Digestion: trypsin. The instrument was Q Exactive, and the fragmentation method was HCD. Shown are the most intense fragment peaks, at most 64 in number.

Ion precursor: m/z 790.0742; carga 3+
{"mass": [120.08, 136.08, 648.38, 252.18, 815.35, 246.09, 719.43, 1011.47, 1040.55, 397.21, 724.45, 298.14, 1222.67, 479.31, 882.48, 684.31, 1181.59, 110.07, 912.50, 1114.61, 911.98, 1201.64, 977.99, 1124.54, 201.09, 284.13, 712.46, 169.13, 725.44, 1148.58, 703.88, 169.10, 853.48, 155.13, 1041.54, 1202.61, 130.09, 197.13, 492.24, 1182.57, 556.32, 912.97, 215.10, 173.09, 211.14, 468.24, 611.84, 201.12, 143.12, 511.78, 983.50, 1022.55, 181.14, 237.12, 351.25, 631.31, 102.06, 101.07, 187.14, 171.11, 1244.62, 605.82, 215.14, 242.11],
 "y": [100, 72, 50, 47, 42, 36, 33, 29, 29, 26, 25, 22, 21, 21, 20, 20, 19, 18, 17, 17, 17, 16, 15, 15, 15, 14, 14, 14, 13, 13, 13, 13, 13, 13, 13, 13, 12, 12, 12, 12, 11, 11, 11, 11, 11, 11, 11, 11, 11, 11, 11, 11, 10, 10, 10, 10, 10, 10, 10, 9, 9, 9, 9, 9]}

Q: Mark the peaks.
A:
mz,ion
102.06,immonium E
110.07,immonium H
120.08,immonium F
136.08,immonium Y
143.12,internal LG-CO
155.13,y1
169.10,internal AP
169.13,internal PV-CO
171.11,internal LG
173.09,internal AE-CO
197.13,internal PV
201.09,internal AE
252.18,y2
298.14,internal PAE
351.25,y3
397.21,internal PAEV
511.78,y10-H2O++
648.38,y6
684.31,b6
719.43,y7
815.35,b7
882.48,y8
1011.47,b9
1022.55,y10-H2O
1040.55,y10
1124.54,b10
1181.59,b11

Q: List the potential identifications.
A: LNDGHFMPVLGFGTYAPAEVPK[+8.0142]
Assignment confidence: 99%

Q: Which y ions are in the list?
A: y1, y2, y3, y6, y7, y8 and y10.

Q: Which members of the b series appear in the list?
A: b6, b7, b9, b10 and b11.

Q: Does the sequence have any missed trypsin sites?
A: None.